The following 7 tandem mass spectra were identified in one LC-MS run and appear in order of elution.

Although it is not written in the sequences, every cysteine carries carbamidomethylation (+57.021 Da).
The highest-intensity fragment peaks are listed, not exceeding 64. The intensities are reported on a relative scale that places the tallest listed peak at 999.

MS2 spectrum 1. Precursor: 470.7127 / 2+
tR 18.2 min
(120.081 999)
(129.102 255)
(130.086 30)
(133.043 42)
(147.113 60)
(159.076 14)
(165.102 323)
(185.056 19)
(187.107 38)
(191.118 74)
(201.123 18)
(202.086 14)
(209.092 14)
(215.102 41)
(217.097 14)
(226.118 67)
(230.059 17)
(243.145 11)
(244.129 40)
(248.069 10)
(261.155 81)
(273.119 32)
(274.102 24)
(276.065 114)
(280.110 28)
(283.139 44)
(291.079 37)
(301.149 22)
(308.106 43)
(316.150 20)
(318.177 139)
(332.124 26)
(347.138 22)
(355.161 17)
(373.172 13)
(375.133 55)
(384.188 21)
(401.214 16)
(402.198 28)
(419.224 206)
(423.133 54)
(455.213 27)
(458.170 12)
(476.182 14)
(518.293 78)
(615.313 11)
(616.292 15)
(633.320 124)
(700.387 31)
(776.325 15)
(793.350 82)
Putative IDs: {"FCDVTGNK": "confident"}
Formula: C39H61N11O14S; Error: -1.2 ppm; Matched intensity: 77%; Order not fixed by the main ion series: none
Matched peaks: 120.08: Imm-F; 129.10: y1-H2O; 130.09: y1-NH3; 133.04: Imm-C(cam); 147.11: y1; 159.08: int TG; 187.11: int DV-CO; 201.12: int VT; 215.10: int DV; 243.15: y2-H2O; 244.13: y2-NH3; 248.07: int CD-CO; 261.16: y2; 273.12: int TGN; 276.07: int CD; 280.11: a2; 301.15: y3-NH3; 308.11: b2; 316.15: int DVT; 318.18: y3; 373.17: int DVTG; 375.13: int CDV; 401.21: y4-H2O; 402.20: y4-NH3; 419.22: y4; 423.13: b3; 476.18: int CDVT; 518.29: y5; 615.31: y6-H2O; 616.29: y6-NH3; 633.32: y6; 776.33: y7-NH3; 793.35: y7

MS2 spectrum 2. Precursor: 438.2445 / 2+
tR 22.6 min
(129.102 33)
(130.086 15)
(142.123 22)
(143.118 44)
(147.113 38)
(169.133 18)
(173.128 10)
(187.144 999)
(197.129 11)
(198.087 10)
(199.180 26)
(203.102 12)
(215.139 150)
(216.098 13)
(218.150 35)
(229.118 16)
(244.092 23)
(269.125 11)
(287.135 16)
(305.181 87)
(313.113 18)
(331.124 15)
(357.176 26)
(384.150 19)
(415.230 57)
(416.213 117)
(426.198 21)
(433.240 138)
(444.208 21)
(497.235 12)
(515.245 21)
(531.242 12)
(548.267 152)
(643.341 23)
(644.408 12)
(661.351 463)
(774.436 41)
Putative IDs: {"TLLDQSAK": "confident"}
Formula: C37H66N10O14; Error: -1.8 ppm; Matched intensity: 92%; Order not fixed by the main ion series: none
Matched peaks: 129.10: y1-H2O; 130.09: y1-NH3; 147.11: y1; 187.14: a2; 197.13: b2-H2O; 198.09: int QS-H2O; 215.14: b2; 216.10: int QS; 218.15: y2; 229.12: int LD; 244.09: int DQ; 269.13: int QSA-H2O; 287.14: int QSA; 305.18: y3; 313.11: int DQS-H2O; 331.12: int DQS; 357.18: int LDQ; 415.23: y4-H2O; 416.21: y4-NH3; 433.24: y4; 444.21: int LDQS; 531.24: y5-NH3; 548.27: y5; 643.34: y6-H2O; 661.35: y6; 774.44: y7

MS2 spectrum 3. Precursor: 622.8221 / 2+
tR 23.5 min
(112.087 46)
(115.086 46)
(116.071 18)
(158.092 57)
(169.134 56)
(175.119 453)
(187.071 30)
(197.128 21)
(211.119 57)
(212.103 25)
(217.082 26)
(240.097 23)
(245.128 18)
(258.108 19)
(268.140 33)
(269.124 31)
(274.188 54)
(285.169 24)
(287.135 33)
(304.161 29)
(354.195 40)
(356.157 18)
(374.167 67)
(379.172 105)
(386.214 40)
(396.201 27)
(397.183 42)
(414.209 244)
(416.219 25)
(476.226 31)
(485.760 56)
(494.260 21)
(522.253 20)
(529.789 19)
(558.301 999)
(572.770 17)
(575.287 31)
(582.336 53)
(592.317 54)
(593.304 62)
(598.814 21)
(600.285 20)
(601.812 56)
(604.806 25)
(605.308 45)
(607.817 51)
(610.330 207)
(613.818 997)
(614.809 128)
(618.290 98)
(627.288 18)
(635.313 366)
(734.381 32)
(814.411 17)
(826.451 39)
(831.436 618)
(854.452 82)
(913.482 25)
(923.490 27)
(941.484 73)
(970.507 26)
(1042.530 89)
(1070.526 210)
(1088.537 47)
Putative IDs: {"EGARPVPFSER": "confident"}
Formula: C54H85N17O17; Error: -1.0 ppm; Matched intensity: 85%; Order not fixed by the main ion series: none
Matched peaks: 112.09: Imm-R-NH3; 158.09: y1-NH3; 169.13: int PV-CO; 175.12: y1; 187.07: b2; 197.13: int PV; 217.08: int SE; 240.10: b3-H2O; 245.13: int PF; 258.11: b3; 285.17: int GAR; 287.14: y2-NH3; 304.16: y2; 354.20: b7²⁺; 374.17: y3-NH3; 386.21: a4; 396.20: b4-H2O; 397.18: b4-NH3; 414.21: b4; 416.22: y7²⁺; 485.76: y8-NH3²⁺; 529.79: y9²⁺; 558.30: y10²⁺; 582.34: a6; 592.32: b6-H2O; 593.30: b6-NH3; 610.33: b6; 613.82: prec-H2O²⁺; 618.29: y5-NH3; 635.31: y5; 734.38: y6; 814.41: y7-NH3; 826.45: a8; 831.44: y7; 854.45: b8; 941.48: b9; 970.51: y8-NH3; 1042.53: a10; 1070.53: b10

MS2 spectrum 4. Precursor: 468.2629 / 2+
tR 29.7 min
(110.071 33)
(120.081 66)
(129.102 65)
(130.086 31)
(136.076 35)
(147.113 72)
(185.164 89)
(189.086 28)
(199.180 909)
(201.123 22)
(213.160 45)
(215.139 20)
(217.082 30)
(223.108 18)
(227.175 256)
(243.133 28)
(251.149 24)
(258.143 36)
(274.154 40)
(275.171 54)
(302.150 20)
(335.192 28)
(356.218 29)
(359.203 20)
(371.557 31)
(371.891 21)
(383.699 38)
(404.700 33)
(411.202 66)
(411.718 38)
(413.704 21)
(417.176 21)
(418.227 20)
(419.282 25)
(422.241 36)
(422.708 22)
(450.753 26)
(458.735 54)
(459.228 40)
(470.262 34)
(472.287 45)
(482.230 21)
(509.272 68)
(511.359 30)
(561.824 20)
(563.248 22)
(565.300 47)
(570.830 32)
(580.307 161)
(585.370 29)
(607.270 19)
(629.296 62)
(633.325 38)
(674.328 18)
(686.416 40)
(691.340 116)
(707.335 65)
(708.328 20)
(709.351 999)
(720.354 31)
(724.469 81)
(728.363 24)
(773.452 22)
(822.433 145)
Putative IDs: {"LIEASFQK": "confident"}
Formula: C43H70N10O13; Error: -1.2 ppm; Matched intensity: 67%; Order not fixed by the main ion series: none
Matched peaks: 120.08: Imm-F; 129.10: y1-H2O; 130.09: y1-NH3; 147.11: y1; 199.18: a2; 215.14: int IE-CO; 227.18: b2; 243.13: int IE; 258.14: y2-NH3; 275.17: y2; 356.22: b3; 411.72: y7²⁺; 422.24: y3; 509.27: y4; 580.31: y5; 691.34: y6-H2O; 709.35: y6; 822.43: y7

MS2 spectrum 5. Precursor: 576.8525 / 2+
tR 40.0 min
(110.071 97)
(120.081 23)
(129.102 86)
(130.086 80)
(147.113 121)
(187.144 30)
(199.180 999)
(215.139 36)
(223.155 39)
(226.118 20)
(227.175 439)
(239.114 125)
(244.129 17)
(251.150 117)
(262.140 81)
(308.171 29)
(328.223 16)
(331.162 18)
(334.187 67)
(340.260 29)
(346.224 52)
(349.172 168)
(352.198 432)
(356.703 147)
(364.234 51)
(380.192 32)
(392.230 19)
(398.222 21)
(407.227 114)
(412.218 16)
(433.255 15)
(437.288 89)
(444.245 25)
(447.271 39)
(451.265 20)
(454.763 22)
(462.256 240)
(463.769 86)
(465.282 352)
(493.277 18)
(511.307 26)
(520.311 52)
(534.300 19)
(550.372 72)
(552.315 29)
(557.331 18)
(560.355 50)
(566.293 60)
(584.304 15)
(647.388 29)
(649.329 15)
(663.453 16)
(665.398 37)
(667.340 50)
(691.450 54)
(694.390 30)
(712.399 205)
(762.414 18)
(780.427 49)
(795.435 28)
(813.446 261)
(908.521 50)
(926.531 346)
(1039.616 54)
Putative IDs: {"IILTHLLSDK": "confident"}
Formula: C53H93N13O15; Error: -0.8 ppm; Matched intensity: 88%; Order not fixed by the main ion series: H5-L6
Matched peaks: 110.07: Imm-H; 129.10: y1-H2O; 130.09: y1-NH3; 147.11: y1; 187.14: int LT-CO; 199.18: a2; 215.14: int LT; 223.16: int HL-CO; 227.18: b2; 239.11: int TH; 244.13: y2-H2O; 251.15: int HL; 262.14: y2; 328.22: int ILT; 331.16: y3-H2O; 334.19: int LTH-H2O; 340.26: b3; 349.17: y3; 352.20: int LTH; 356.70: y6²⁺; 364.23: int HLL; 398.22: y7-H2O²⁺; 407.23: y7²⁺; 444.25: y4-H2O; 451.27: int HLLS; 454.76: y8-H2O²⁺; 462.26: y4; 463.77: y8²⁺; 465.28: int ILTH; 511.31: y9-H2O²⁺; 520.31: y9²⁺; 557.33: y5-H2O; 560.36: b5-H2O; 663.45: a6; 691.45: b6; 694.39: y6-H2O; 712.40: y6; 795.44: y7-H2O; 813.45: y7; 908.52: y8-H2O; 926.53: y8; 1039.62: y9

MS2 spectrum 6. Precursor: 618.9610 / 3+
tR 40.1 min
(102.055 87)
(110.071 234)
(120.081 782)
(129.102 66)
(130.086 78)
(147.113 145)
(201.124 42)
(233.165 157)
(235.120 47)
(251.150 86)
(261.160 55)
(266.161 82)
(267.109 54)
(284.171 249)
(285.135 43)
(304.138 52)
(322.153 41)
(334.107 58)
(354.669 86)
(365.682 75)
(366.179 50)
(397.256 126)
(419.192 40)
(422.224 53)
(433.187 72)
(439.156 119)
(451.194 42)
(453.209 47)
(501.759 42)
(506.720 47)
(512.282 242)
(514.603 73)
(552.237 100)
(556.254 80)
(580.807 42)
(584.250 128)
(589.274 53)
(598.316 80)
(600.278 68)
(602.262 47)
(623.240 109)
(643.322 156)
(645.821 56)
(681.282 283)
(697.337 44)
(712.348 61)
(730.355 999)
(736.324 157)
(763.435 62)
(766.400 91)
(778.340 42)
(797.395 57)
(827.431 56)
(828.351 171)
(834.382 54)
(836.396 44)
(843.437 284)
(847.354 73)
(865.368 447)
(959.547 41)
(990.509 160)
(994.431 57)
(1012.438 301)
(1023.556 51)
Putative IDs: {"SPHEGDLEFISMDLHK": "confident"}
Formula: C81H123N21O27S; Error: -0.3 ppm; Matched intensity: 75%; Order not fixed by the main ion series: S1-H3, G5-D6
Matched peaks: 102.06: Imm-E; 110.07: Imm-H; 120.08: Imm-F; 129.10: y1-H2O; 130.09: y1-NH3; 147.11: y1; 201.12: int IS; 233.17: int FI-CO; 235.12: int PH; 251.15: int LH; 261.16: int FI; 266.16: y2-H2O; 267.11: int HE; 284.17: y2; 304.14: b3-H2O; 322.15: b3; 334.11: int SMD; 365.68: y6²⁺; 366.18: int DLH; 397.26: y3; 422.22: y7²⁺; 433.19: b8²⁺; 439.16: int HEGD; 451.19: b4; 506.72: b9²⁺; 512.28: y4; 623.24: b6; 643.32: y5; 712.35: y6-H2O; 730.36: y6; 736.32: b7; 843.44: y7; 847.35: b8-H2O; 865.37: b8; 990.51: y8; 994.43: b9-H2O; 1012.44: b9

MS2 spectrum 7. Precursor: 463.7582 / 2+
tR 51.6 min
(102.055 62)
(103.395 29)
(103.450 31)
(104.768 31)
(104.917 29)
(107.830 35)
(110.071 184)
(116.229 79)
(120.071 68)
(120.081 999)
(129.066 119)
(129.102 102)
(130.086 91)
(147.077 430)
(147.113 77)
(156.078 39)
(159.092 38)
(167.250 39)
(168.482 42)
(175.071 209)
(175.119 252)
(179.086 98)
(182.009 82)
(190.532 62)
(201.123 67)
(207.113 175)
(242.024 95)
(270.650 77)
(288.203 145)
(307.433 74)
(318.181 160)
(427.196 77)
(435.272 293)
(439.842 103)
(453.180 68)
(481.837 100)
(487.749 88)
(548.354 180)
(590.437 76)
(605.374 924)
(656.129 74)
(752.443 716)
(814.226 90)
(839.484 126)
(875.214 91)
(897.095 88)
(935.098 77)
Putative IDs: {"SSFGLFLR": "confident"}
Formula: C44H67N11O11; Error: -0.3 ppm; Matched intensity: 62%; Order not fixed by the main ion series: none
Matched peaks: 120.08: Imm-F; 147.08: a2; 175.07: b2; 175.12: y1; 288.20: y2; 318.18: int FGL; 435.27: y3; 548.35: y4; 605.37: y5; 752.44: y6; 839.48: y7

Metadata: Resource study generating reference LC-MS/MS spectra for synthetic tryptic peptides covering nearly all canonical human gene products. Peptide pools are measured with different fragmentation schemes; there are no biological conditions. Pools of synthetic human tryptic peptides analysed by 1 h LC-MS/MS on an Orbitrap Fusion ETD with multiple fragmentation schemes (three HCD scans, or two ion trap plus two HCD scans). Note that fragmentation was by HCD. Material: synthetic peptides.